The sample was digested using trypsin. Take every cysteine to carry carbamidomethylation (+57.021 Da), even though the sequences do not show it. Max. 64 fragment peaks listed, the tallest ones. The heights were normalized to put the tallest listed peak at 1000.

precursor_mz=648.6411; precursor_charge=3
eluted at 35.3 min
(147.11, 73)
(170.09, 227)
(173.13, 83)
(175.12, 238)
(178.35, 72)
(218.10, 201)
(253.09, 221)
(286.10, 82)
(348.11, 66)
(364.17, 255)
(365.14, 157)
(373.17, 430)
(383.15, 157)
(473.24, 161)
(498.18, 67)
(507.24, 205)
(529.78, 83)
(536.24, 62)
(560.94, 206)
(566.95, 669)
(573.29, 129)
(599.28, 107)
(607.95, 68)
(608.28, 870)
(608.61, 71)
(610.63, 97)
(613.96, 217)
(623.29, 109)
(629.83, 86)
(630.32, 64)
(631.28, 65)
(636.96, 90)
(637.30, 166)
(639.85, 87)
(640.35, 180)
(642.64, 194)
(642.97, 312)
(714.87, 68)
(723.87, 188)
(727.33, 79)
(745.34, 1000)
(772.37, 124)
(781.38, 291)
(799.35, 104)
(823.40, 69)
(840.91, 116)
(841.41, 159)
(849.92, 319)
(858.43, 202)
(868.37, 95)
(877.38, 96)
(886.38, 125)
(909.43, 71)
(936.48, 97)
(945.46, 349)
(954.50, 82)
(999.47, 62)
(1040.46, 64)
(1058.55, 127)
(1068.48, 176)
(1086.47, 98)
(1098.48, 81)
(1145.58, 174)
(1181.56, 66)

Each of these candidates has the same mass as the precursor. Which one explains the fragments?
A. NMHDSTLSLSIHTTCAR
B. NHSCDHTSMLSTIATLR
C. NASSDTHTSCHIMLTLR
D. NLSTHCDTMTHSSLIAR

A; NMHDSTLSLSIHTTCAR. In terms of matched b and y ions, the counts are 22 for A, 1 for B, 1 for C and 1 for D.

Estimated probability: 0.99
Fragment annotation: 175.12 is y1+ +R; 507.24 is y4+ +TCA; 608.28 is y5+ +T; 745.34 is y6+ +H; 373.17 is y6++; 858.43 is y7+ +I; 945.46 is y8+ +S; 473.24 is y8++; 1058.55 is y9+ +L; 529.78 is y9++; 1145.58 is y10+ +S; 573.29 is y10++; 629.83 is y11++ +L; 723.87 is y13++ +ST; 781.38 is y14++ +D; 849.92 is y15++ +H; 566.95 is y15+++; 610.63 is y16+++ +M; 383.15 is b3+ +NMH; 498.18 is b4+ +D; 799.35 is b7+ +STL; 886.38 is b8+ +S; 999.47 is b9+ +L; 1086.47 is b10+ +S; 727.33 is y6-H2O+; 364.17 is y6-H2O++; 841.41 is y7-NH3+; 714.87 is y13-H2O++; 772.37 is y14-H2O++; 840.91 is y15-H2O++; 365.14 is b3-H2O+; 868.37 is b8-H2O+; 1068.48 is b10-H2O+; 1181.56 is b11-H2O+; 218.10 is a2+; 642.64 is prec-H2O+++; 642.97 is prec-NH3+++; 253.09 is HD internal